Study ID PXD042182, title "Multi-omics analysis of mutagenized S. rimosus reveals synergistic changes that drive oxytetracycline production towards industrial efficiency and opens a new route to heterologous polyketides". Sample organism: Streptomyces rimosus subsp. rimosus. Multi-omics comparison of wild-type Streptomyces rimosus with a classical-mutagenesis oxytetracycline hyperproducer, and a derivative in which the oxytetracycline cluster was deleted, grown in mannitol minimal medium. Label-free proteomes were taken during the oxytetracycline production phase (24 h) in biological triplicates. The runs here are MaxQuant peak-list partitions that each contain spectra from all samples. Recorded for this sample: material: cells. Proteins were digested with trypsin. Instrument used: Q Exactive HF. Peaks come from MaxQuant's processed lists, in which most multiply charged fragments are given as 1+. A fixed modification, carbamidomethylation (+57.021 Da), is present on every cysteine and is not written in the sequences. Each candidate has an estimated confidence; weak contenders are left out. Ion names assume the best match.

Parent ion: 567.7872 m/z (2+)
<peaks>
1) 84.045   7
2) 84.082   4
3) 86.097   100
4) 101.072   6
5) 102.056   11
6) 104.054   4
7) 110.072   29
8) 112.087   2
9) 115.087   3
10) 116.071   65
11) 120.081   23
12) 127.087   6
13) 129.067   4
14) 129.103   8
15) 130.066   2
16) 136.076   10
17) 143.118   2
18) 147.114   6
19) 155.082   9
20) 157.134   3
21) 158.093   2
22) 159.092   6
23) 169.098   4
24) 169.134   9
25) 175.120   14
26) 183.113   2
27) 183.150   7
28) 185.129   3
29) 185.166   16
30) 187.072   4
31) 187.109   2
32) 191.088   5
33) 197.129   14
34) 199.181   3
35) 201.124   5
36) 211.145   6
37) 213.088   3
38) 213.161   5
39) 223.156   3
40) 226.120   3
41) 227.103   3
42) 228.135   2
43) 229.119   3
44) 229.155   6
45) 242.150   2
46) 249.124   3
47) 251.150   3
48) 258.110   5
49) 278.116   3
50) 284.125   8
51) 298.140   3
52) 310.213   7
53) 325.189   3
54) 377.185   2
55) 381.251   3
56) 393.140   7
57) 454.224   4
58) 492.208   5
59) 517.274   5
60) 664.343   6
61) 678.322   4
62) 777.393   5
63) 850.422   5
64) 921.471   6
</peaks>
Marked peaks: 116.071 = y1 +P | 229.155 = y2 +L | 492.208 = b5 | 211.145 = y2-H2O | 187.109 = a2 | 278.116 = internal GGY | 393.140 = internal DGGY | 86.097 = L/I immonium | 136.076 = Y immonium
Best candidate: VDGGYVDSILP
Confidence: good
Formula: C51H79N11O18; Theoretical neutral mass: 1133.5605 Da; Source protein: 3-oxoacyl-[acyl-carrier-protein] reductase FabG (fabG15, A0ABY3ZCI7); Protein's organism: Streptomyces rimosus